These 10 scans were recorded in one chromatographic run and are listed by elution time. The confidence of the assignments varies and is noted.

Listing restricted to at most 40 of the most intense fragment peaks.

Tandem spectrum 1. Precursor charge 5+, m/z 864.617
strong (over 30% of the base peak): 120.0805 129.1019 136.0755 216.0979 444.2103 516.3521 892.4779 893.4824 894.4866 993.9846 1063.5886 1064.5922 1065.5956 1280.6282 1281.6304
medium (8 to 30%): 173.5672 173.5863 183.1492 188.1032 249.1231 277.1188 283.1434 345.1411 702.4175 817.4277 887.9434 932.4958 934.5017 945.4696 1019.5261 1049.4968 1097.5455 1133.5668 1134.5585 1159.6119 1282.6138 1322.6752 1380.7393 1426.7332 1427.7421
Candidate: NTEVYPILSSALHDPQYFEQPDSFNPDHFLDAN[Deamidated]GALKK, fairly confident, 90%
Mods: deamidation on N33
Matched intensity: 39%
Marked peaks: 516.3521 -> y5, 702.4175 -> y7 +AN[Deamidated], 1426.7332 -> y13, 887.9434 -> y16(2+) +SFN, 993.9846 -> y18(2+) +PD, 216.0979 -> b2 +NT, 345.1411 -> b3 +E, 444.2103 -> b4 +V, 129.1019 -> y1-H2O, 1049.4968 -> y19-NH3(2+), 188.1032 -> a2, 120.0805 -> imm(F), 136.0755 -> imm(Y), 1427.7421 -> y13 isotope

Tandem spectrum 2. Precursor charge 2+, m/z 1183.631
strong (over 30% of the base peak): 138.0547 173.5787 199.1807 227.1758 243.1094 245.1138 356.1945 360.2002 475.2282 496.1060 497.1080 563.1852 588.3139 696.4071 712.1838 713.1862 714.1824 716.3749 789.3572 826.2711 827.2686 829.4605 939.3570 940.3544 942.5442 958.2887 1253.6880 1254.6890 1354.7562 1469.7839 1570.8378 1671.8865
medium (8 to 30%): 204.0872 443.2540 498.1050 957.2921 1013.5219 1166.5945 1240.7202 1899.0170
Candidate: IDHLSFGELVPGIINPLDGTEK picked at isotope +2, tentative, 55% / RLDTIPGGLPLDTELLDLSGNR picked at isotope +1, doubtful, 15%
Another sequence also explains some of the peaks.
Marked peaks for the first candidate: 1253.6880 -> y12, 1254.6890 -> y12 isotope

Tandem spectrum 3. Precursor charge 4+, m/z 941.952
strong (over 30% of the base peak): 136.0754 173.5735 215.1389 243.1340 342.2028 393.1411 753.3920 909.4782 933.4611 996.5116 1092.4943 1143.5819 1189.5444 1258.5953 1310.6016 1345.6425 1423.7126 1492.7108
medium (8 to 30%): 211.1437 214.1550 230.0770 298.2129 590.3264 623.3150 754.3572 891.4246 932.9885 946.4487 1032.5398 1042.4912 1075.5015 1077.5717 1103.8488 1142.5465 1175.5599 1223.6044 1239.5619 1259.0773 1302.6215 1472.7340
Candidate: LEVISVLQNDHPMGGNTYTAEALAFSNHMFTEAR picked at isotope +1, fairly confident, 85%
Mods: none
Matched intensity: 33%
Taxon: Mus musculus
Marked peaks: 623.3150 -> y5, 754.3572 -> y6 +M, 891.4246 -> y7 +H, 1092.4943 -> y9 +SN, 1239.5619 -> y10 +F, 1310.6016 -> y11 +A, 1258.5953 -> y23(2+), 1103.8488 -> y30(3+), 243.1340 -> b2 +LE, 342.2028 -> b3 +V, 215.1389 -> a2, 136.0754 -> imm(Y)

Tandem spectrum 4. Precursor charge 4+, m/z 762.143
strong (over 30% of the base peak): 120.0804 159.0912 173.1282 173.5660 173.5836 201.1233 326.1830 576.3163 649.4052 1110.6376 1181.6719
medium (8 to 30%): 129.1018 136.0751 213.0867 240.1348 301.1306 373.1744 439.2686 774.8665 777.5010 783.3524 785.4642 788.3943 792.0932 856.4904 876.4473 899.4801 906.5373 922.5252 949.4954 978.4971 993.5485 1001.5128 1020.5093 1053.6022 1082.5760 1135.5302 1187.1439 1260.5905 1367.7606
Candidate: LSGDWNPLHIDPDFASVAGFEKPILHGL, confident, 99%
Mods: none
Matched intensity: 63%
Taxon: Mus musculus
Marked peaks: 326.1830 -> y3 +HGL, 439.2686 -> y4 +L, 649.4052 -> y6 +PI, 777.5010 -> y7 +K, 906.5373 -> y8 +E, 1053.6022 -> y9 +F, 1110.6376 -> y10 +G, 1181.6719 -> y11 +A, 1367.7606 -> y13 +SV, 899.4801 -> y17(2+), 1187.1439 -> y22(2+), 201.1233 -> b2 +LS, 373.1744 -> b4 +GD, 1020.5093 -> b9, 240.1348 -> b3-H2O, 173.1282 -> a2, 213.0867 -> int(DP), 301.1306 -> int(WN), 576.3163 -> int(PLHID), 120.0804 -> imm(F), 159.0912 -> imm(W)

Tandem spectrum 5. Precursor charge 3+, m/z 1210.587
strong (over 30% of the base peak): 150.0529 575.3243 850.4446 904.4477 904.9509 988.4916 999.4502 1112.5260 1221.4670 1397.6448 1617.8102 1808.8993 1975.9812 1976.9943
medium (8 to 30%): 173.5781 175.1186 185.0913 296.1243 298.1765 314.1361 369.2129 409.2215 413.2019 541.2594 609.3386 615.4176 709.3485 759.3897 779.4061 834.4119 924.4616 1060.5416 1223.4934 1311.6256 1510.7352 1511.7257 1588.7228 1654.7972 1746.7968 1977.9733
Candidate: GHALGETLAC[Methylthio]LPSEVQPAPSLLSQEEWESLFSR picked at isotope +2, fairly confident, 90%
Mods: methylthio (MMTS) blocking on C10
Matched intensity: 54%
Taxon: Mus musculus
Marked peaks: 175.1186 -> y1 +R, 409.2215 -> y3 +FS, 609.3386 -> y5 +SL, 924.4616 -> y7 +WE, 1397.6448 -> y11, 1510.7352 -> y12 +L, 904.4477 -> y15(2+) +PSL, 1975.9812 -> y17 +PA, 988.4916 -> y17(2+), 779.4061 -> b8, 850.4446 -> b9 +A, 999.4502 -> b10 +C[Methylthio], 1112.5260 -> b11 +L, 296.1243 -> int(PSE-H2O), 298.1765 -> int(LPS), 314.1361 -> int(PSE), 369.2129 -> int(APSL), 413.2019 -> int(PSEV), 541.2594 -> int(PSEVQ), 904.9509 -> y15(2+) isotope, 1511.7257 -> y12 isotope, 1976.9943 -> y17 isotope

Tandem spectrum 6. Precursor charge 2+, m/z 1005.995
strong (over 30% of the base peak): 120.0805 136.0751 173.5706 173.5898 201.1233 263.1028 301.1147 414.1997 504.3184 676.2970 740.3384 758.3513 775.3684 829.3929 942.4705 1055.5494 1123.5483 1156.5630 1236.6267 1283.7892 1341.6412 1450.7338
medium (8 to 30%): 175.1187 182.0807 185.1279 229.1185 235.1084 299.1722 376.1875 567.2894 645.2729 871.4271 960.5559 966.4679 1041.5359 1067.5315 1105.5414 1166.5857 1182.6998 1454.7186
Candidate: FDLGQDVIDFTGHSLALY, fairly confident, 90%
Mods: none
Matched intensity: 43%
Taxon: Mus musculus
Marked peaks: 182.0807 -> y1 +Y, 1123.5483 -> y10, 1236.6267 -> y11 +I, 1450.7338 -> y13 +DV, 263.1028 -> b2 +FD, 376.1875 -> b3 +L, 676.2970 -> b6 +GQD, 775.3684 -> b7 +V, 1105.5414 -> y10-H2O, 871.4271 -> b8-NH3, 758.3513 -> b14-NH3(2+), 235.1084 -> a2, 299.1722 -> int(LGQ), 301.1147 -> int(GQD), 414.1997 -> int(DLGQ), 120.0805 -> imm(F), 136.0751 -> imm(Y)

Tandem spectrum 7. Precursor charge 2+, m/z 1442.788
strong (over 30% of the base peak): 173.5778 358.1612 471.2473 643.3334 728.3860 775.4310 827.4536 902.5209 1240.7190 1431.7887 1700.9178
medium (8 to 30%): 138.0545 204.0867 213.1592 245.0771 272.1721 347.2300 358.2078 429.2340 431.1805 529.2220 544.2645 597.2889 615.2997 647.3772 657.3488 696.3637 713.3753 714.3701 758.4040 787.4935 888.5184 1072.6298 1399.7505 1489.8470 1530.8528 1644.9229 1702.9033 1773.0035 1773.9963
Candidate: VLVDTDIAPFIPDFTPLQN[Deamidated]EVLVSLK, fairly confident, 85%
Mods: deamidation on N19
Matched intensity: 29%
Taxon: Mus musculus
Marked peaks: 347.2300 -> y3 +SLK, 787.4935 -> y7, 902.5209 -> y8 +N[Deamidated], 1240.7190 -> y11 +PLQ, 1700.9178 -> y15, 213.1592 -> b2 +VL, 643.3334 -> b6, 827.4536 -> b8 +IA, 429.2340 -> int(LVDT), 431.1805 -> int(VDTD)

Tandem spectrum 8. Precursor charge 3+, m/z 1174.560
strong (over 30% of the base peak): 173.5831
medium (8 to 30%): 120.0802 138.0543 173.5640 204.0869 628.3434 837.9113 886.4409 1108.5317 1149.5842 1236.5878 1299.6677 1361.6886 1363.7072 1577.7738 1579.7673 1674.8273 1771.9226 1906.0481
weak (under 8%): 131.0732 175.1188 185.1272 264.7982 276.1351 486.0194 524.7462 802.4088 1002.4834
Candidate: DHLPTPGEEPLILMC[Methylthio]GPPPMIQFAC[Methylthio]LPNLER picked at isotope +1, fairly confident, 90%
Mods: methylthio (MMTS) blocking on C15 and methylthio (MMTS) blocking on C25
Matched intensity: 36%
Taxon: Mus musculus
Marked peaks: 175.1188 -> y1 +R, 628.3434 -> y5, 1108.5317 -> y9, 1236.5878 -> y10 +Q, 1577.7738 -> y13 +PMI, 1674.8273 -> y14 +P, 837.9113 -> y14(2+), 886.4409 -> y15(2+) +P, 1299.6677 -> b12, 120.0802 -> imm(F)

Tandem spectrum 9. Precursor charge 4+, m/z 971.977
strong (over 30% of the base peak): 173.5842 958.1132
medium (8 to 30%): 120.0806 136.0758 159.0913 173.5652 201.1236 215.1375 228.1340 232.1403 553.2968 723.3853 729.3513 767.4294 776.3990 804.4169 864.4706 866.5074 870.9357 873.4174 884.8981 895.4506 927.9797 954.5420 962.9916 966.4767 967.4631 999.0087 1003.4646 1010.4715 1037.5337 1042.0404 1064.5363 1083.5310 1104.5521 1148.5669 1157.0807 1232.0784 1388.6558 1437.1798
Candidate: TLQVETLVQPPESC[Methylthio]TESAAIGDTLHIHYTGSLVDGR picked at isotope +1, fairly confident, 90%
Mods: methylthio (MMTS) blocking on C14
Matched intensity: 39%
Taxon: Mus musculus
Marked peaks: 232.1403 -> y2 +GR, 804.4169 -> y8, 1104.5521 -> y10 +HY, 870.9357 -> y16(2+), 962.9916 -> y18(2+) +AI, 1042.0404 -> y20(2+) +SA, 1157.0807 -> y22(2+) +TE, 958.1132 -> y27(3+), 215.1375 -> b2 +TL, 776.3990 -> y14-NH3(2+), 1148.5669 -> y22-NH3(2+), 553.2968 -> b5-H2O, 767.4294 -> b7-H2O, 866.5074 -> b8-H2O, 967.4631 -> precursor-NH3(4+), 136.0758 -> imm(Y)

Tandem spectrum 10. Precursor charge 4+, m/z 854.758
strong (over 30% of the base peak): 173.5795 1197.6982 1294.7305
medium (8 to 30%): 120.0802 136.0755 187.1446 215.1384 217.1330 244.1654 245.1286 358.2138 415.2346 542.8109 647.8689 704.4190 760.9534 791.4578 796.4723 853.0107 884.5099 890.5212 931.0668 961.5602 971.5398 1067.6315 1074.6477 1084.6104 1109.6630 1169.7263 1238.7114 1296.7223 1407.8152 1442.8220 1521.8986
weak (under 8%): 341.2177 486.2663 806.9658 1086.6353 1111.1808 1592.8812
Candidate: LTVSDWLRLLPFLGVLALLGYLAVRPFFPK picked at isotope +1, confident, 99%
Mods: none
Matched intensity: 63%
Taxon: Mus musculus
Marked peaks: 244.1654 -> y2 +PK, 791.4578 -> y6, 890.5212 -> y7 +V, 961.5602 -> y8 +A, 1074.6477 -> y9 +L, 1407.8152 -> y12 +LGY, 704.4190 -> y12(2+), 760.9534 -> y13(2+) +L, 796.4723 -> y14(2+) +A, 853.0107 -> y15(2+) +L, 931.0668 -> y17(2+) +GV, 1109.6630 -> y20(2+) +PFL, 1067.6315 -> y28(3+), 215.1384 -> b2 +LT, 971.5398 -> b8, 486.2663 -> b8(2+), 1084.6104 -> b9 +L, 542.8109 -> b9(2+), 1197.6982 -> b10 +L, 647.8689 -> b11(2+) +P, 187.1446 -> a2, 217.1330 -> int(PF-CO), 245.1286 -> int(PF), 341.2177 -> int(GVLA), 358.2138 -> int(LPF), 415.2346 -> int(PFLG), 120.0802 -> imm(F), 136.0755 -> imm(Y)

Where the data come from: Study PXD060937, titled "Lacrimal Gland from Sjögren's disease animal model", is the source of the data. The sample was taken from Mus musculus. The protein sample was treated with trypsin for digestion. Instrument = Orbitrap Fusion ETD; fragmentation = HCD.